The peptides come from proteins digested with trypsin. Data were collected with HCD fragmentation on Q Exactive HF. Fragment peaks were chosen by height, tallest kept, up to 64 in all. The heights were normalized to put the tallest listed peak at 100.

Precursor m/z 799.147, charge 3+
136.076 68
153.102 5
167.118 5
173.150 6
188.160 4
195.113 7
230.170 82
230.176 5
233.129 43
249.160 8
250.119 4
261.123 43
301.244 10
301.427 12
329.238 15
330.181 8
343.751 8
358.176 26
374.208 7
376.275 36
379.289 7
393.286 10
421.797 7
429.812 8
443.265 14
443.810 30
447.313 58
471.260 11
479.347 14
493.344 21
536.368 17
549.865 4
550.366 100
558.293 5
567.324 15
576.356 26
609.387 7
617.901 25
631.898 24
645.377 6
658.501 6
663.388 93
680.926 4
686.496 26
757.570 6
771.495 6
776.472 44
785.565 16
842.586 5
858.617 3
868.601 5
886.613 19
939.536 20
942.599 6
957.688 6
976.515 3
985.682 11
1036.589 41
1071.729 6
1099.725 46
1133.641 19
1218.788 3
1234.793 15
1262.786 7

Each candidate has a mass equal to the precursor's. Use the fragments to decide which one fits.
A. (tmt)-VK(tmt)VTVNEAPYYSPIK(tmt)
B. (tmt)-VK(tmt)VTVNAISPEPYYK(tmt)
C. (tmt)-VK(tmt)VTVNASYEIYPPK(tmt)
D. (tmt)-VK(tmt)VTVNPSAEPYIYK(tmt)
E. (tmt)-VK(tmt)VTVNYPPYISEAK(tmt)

Candidate E. In terms of matched b and y ions, the counts are 12 for A, 12 for B, 12 for C, 12 for D and 22 for E.

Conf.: 99%
Fragment assignments: 136.076 imm Y, 167.118 int PP-CO, 195.113 int PP, 230.170 whole tag, 233.129 int YP-CO, 261.123 int YP, 301.244 a1, 329.238 b1, 343.751 b2++, 358.176 int YPP, 374.208 int PYI, 376.275 y1, 393.286 b3++, 443.810 b4++, 447.313 y2, 471.260 int PPYI, 493.344 b5++, 550.366 b6++, 558.293 int PPYIS, 567.324 y8++, 576.356 y3, 631.898 b7++, 645.377 y4-H2O, 658.501 a2, 663.388 y4, 686.496 b2, 757.570 a3, 776.472 y5, 785.565 b3, 858.617 a4, 868.601 b4-H2O, 886.613 b4, 939.536 y6, 957.688 a5, 985.682 b5, 1036.589 y7, 1071.729 a6, 1099.725 b6, 1133.641 y8, 1234.793 a7, 1262.786 b7